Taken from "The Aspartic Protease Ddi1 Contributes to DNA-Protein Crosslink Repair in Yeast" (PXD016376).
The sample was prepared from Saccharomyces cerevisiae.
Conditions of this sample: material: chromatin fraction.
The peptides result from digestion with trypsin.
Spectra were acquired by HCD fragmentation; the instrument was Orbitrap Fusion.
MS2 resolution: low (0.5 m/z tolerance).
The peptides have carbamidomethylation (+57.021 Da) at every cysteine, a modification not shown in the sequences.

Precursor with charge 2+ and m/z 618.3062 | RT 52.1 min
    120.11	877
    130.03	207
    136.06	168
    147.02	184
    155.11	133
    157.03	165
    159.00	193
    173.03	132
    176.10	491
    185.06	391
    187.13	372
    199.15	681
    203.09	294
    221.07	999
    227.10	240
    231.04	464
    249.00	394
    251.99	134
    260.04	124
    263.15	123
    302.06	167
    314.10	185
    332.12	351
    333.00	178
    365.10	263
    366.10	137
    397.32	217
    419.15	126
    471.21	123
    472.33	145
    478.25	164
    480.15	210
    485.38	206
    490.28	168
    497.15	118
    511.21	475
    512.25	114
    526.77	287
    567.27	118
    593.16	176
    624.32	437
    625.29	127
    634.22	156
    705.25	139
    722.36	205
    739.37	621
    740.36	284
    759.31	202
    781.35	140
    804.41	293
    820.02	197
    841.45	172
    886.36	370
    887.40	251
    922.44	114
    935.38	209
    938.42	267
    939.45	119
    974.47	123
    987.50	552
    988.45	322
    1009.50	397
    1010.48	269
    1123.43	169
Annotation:
147.02,y1
260.04,y2
397.32,y3
511.21,y5
624.32,y6
739.37,y7
886.36,y8
987.50,y9
249.00,b2
497.15,b4
130.03,y1-NH3
722.36,y7-NH3
231.04,b2-H2O
332.12,b3-H2O
221.07,a2
512.25,y5 M+1
625.29,y6 M+1
740.36,y7 M+1
887.40,y8 M+1
988.45,y9 M+1
Peptide call: FTTFDLGGHIQ
Reliability: 0.99
Modifications: none
Elemental formula: C57H82N14O17
Monoisotopic mass: 1234.5982 Da
Precursor error: -0.3 ppm
Cleavages seen: 8 of 10
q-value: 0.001
From protein: Small COPII coat GTPase SAR1 (SAR1, P20606)
Position in protein: 69-79
Measured neutral mass: 1234.598 Da
Termini: one end was not made by the enzyme